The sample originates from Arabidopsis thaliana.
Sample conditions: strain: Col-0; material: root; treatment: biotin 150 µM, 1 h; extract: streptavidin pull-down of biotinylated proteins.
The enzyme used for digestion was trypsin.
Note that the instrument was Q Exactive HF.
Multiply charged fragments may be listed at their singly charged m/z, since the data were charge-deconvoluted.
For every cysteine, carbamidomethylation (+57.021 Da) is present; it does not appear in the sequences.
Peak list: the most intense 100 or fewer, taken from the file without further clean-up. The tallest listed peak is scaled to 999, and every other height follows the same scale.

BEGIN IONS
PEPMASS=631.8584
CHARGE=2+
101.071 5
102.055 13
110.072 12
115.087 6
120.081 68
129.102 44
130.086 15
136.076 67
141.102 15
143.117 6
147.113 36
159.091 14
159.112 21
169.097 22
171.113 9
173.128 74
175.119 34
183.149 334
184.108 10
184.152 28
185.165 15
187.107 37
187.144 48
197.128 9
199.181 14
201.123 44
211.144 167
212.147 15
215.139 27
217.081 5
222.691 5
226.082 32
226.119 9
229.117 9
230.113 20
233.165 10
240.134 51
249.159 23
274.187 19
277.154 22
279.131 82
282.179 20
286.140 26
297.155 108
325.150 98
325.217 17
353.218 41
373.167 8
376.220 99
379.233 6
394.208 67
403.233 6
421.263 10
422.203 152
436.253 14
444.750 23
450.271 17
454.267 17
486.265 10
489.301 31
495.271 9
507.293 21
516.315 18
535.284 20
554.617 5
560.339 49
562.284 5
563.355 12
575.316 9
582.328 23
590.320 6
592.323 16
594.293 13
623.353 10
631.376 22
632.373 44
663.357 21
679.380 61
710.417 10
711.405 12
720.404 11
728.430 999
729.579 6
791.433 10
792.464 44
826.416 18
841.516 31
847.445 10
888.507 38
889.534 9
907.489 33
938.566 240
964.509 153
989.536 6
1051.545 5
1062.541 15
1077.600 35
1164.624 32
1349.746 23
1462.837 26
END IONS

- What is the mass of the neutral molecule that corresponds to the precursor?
  Subtract 1.00728 from the m/z and multiply the result by 2: 1261.702 Da.

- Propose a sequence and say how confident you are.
  (pyro)-QNVPLPAAITQK - near certain, 99%

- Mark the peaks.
  101.071 Imm-Q
129.102 y1-H2O
130.086 y1-NH3
141.102 int(PA-CO)
147.113 y1
169.097 int(PA)
183.149 int(PL-CO)
184.152 int(PL-CO) 13C
187.144 int(IT-CO)
197.128 int(VP)
211.144 int(PL)
212.147 int(PL) 13C
215.139 int(IT)
226.082 b2
230.113 int(TQ)
240.134 int(PAA)
282.179 int(LPA)
297.155 a3
325.150 b3
353.218 int(LPAA)
376.220 y3
379.233 int(PLPA)
394.208 a4
421.263 y8^2
422.203 b4
450.271 int(PLPAA)
454.267 int(PAAIT)
489.301 y4
507.293 a5
535.284 b5
560.339 y5
563.355 int(PLPAAI)
582.328 int(PAAITQ)
710.417 y7-H2O
711.405 y7-NH3
728.430 y7
841.516 y8
938.566 y9

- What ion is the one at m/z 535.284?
  m/z 535.284: b5, the first 5 residues (QNVPL), charge 1+.

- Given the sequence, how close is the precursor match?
  From the calculated m/z, 631.8588, an error of -0.6 ppm follows.

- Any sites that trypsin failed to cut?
  It has none.

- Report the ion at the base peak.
  The peak at m/z 728.430 belongs to y7, i.e. the last 7 residues (PAAITQK), charge 1+.